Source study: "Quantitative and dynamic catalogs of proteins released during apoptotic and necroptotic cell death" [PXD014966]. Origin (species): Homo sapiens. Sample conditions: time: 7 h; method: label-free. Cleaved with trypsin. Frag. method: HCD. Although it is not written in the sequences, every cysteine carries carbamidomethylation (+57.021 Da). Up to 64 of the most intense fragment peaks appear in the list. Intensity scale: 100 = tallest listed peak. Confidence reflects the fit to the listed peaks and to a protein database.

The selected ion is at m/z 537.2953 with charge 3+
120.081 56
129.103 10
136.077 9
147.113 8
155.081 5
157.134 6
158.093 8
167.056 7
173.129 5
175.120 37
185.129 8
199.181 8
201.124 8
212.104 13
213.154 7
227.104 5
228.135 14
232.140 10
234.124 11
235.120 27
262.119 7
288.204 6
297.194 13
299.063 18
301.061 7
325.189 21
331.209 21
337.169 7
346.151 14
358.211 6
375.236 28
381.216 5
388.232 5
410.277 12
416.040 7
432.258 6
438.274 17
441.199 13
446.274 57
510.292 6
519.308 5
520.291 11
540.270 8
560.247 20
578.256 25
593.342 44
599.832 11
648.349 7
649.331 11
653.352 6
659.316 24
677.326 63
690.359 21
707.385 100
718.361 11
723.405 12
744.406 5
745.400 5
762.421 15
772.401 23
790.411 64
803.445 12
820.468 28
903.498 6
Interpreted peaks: y1 175.120, y2 288.204, y3 375.236, y4 446.274, y5 593.342, y6 707.385, y7 820.468, b2 235.120, b5 578.256, b6 677.326, b7 790.411, b8 903.498, y1-NH3 158.093, y3-NH3 358.211, y6-NH3 690.359, y7-NH3 803.445, b3-H2O 346.151, b5-H2O 560.247, b6-H2O 659.316, b7-H2O 772.401, a6 649.331, a7 762.421, int(SL-CO) 173.129, int(SL) 201.124, int(PE) 227.104, int(IN) 228.135, int(NF-CO) 234.124, int(NF) 262.119, int(PEVD) 441.199, int(PEVDV) 540.270, int(PEVDVL) 653.352, imm F 120.081
Likeliest peptide: HPEVDVLINFASLR (0.99)
Modified residues: none | Molecular formula: C73H116N20O21 | Precursor error: +1.0 ppm | Measured neutral mass: 1608.864 Da | Residues whose order the peaks leave open: H1-P2, E3-D5